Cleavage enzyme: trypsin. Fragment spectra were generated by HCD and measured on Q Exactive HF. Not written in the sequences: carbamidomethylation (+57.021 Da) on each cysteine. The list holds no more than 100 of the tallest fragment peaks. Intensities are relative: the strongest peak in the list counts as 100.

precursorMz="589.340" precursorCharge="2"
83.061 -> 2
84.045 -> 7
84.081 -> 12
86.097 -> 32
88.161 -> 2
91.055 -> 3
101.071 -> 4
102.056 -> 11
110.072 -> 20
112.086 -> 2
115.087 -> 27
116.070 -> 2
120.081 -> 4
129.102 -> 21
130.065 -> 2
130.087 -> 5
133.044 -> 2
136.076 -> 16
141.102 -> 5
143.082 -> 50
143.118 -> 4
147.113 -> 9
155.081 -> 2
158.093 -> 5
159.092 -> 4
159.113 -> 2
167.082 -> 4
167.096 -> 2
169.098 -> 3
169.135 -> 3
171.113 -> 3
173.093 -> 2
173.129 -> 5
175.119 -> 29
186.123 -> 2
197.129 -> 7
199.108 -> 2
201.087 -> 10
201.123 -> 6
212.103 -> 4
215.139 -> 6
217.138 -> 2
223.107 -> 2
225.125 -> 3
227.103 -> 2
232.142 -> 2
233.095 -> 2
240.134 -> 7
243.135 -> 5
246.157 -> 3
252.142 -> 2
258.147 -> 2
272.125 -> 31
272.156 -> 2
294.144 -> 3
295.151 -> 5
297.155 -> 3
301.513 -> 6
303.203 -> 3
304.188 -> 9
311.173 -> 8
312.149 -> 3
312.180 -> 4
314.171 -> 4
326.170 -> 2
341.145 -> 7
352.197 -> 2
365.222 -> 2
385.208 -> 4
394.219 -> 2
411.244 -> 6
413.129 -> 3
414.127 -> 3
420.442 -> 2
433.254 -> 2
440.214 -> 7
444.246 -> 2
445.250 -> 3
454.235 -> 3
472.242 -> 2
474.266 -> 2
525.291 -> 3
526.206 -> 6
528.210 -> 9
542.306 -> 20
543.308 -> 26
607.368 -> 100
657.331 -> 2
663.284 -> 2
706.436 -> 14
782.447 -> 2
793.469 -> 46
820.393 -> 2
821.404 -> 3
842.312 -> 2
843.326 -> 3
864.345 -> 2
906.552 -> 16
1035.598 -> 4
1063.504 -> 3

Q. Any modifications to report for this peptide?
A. None.

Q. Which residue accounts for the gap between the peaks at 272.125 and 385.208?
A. Observed 113.083, residue mass 113.084, matched to leucine or isoleucine (L/I).

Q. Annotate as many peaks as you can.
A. y1 175.119, y2 312.180, y3 411.244, y5 607.368, y5 2+ 304.188, y6 706.436, y7 793.469, y8 906.552, y9 1035.598, b2 143.082, b3 272.125, b4 385.208, b5 472.242, y1-NH3 158.093, y2-NH3 295.151, y3-NH3 394.219, a2 115.087, a5 444.246, int. VP-CO 169.135, int. AE-CO 173.093, int. LS-CO 173.129, int. VP 197.129, int. AE 201.087, int. LS 201.123, int. EL-CO 215.139, int. EL-H2O 225.125, int. EL 243.135, int. AEL 314.171, int. PVVH 433.254, imm E-H2O 84.045, imm L/I 86.097, imm E 102.056, imm H 110.072, imm R-NH3 112.086

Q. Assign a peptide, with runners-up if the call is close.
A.
* AAELSVPVVHR, probability 99%

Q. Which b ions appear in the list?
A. b2, b3, b4 and b5.

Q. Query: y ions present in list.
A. y1, y2, y3, y5, y6, y7, y8 and y9.